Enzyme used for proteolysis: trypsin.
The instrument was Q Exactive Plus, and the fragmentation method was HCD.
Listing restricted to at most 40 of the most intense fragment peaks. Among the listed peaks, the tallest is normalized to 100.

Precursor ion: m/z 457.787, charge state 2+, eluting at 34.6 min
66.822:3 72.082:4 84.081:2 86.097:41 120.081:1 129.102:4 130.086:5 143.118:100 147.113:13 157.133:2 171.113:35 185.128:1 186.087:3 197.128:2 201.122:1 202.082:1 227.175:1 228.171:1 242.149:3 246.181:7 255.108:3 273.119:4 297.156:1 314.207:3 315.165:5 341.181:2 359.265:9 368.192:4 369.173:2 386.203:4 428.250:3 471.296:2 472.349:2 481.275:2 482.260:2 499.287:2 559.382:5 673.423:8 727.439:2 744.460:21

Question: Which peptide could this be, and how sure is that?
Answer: {"GLANSILVK": "99%"}

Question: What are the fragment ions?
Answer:
a2 143.118
immonium L/I 86.097
b2 171.113
y7 744.460
y1 147.113
y3 359.265
y6 673.423
y2 246.181
y1-NH3 130.086
internal NSI 315.165
y5 559.382
internal LANS 386.203
y1-H2O 129.102
internal ANS 273.119
immonium V 72.082
internal NSIL 428.250
internal AN 186.087
internal ANS-H2O 255.108
b3 242.149
internal SIL 314.207
immonium K-NH3 84.081
internal LA-CO 157.133
y4 472.349
y7-NH3 727.439
internal NSI-H2O 297.156
internal LA 185.128
y2-H2O 228.171
internal SI 201.122
internal NS 202.082
internal IL 227.175

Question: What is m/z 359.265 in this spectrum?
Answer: The m/z 359.265 peak is y3, meaning the last 3 residues (LVK), charge 1+.

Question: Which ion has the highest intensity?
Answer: The signal at m/z 143.118 corresponds to a2, namely the first 2 residues (GL), charge 1+, minus CO.

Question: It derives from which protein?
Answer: Enolase (eno, B8GW68), residues 329 to 337.